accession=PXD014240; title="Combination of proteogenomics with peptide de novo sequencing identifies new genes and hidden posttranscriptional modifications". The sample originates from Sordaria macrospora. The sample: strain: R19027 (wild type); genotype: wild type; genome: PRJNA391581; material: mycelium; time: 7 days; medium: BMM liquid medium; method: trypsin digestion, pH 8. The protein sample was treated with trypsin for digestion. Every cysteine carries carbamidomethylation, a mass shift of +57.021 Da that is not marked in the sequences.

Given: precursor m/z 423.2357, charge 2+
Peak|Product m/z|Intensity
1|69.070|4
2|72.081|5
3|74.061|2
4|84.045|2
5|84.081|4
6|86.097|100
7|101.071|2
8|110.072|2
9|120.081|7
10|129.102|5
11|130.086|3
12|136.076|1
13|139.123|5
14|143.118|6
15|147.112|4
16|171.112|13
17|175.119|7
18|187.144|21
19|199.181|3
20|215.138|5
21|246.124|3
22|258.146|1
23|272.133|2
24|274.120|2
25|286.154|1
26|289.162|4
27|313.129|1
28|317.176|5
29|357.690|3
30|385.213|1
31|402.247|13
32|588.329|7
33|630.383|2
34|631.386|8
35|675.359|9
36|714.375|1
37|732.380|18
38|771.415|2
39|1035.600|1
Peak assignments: immonium L/I (86.097), y6 (732.380), y3 (402.247), b2 (171.112), y5 (675.359), y4 (588.329), y1 (175.119), a2 (143.118), y2 (289.162), int. SW-CO (246.124), y6-H2O 2+ (357.690), int. SW (274.120), y2-NH3 (272.133), b3 (258.146), y6-H2O (714.375), y4-NH3 2+ (286.154)
Peptide matches:
1) IGSWLNR (firm)
Precursor mass error: +1.5 ppm | Intensity explained: 66% | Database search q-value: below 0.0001 | Observed mass: 844.457 Da